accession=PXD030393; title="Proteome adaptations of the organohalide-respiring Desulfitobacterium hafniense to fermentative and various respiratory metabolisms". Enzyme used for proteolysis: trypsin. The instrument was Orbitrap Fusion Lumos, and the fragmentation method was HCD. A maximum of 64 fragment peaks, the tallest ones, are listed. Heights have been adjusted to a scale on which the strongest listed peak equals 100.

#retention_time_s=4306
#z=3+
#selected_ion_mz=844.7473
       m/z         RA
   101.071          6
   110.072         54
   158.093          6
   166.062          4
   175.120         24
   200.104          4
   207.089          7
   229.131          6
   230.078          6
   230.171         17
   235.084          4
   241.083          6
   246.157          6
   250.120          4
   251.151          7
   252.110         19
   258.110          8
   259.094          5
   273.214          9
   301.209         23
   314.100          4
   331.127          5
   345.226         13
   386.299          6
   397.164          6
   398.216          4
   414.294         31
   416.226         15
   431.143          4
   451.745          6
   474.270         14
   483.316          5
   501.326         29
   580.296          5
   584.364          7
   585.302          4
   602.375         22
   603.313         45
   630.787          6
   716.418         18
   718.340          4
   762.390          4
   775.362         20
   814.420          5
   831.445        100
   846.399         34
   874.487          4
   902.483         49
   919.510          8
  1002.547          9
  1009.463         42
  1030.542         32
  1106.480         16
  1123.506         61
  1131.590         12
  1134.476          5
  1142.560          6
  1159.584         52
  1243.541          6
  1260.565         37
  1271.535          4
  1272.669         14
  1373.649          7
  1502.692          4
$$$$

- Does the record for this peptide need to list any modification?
  Yes. Present: a TMT 6/10/11-plex tag on the N-terminus.

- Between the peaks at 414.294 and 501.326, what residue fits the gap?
  Observed 87.032, residue mass 87.032, matched to serine (S).

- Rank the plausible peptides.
  (tmt)-ALSTNDAQEIHNYAGDEEVAR (prob. 99%)

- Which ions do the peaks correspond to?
  y1+ +R 175.120
y2+ +A 246.157
y3+ +V 345.226
y4+ +E 474.270
y5+ +E 603.313
y6+ +D 718.340
y7+ +G 775.362
y8+ +A 846.399
y9+ +Y 1009.463
y10+ +N 1123.506
y11+ +H 1260.565
y11++ 630.787
y12+ +I 1373.649
y13+ +E 1502.692
b1+ +(tmt)-A 301.209
b2+ +L 414.294
b3+ +S 501.326
b4+ +T 602.375
b5+ +N 716.418
b6+ +D 831.445
b7+ +A 902.483
b8+ +Q 1030.542
b9+ +E 1159.584
b10+ +I 1272.669
b12++ +HN 762.390
y1-NH3+ 158.093
y2-NH3+ 229.131
y5-H2O+ 585.302
y10-NH3+ 1106.480
y11-NH3+ 1243.541
b3-H2O+ 483.316
b4-H2O+ 584.364
b6-NH3+ 814.420
b9-NH3+ 1142.560
a1+ 273.214
a2+ 386.299
a7+ 874.487
a8+ 1002.547
a9+ 1131.590
int(AQ) 200.104
int(ND) 230.078
int(EE-H2O) 241.083
int(IH) 251.151
int(HN) 252.110
int(QE) 258.110
int(EE) 259.094
int(TND) 331.127
int(GDEE) 431.143
imm. Q 101.071
imm. H 110.072
cleaved tag 230.171

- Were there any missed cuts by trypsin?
  No site was missed.

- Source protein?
  GCN5-related N-acetyltransferase (Dhaf_2123, B8FS21), residues 18 to 38.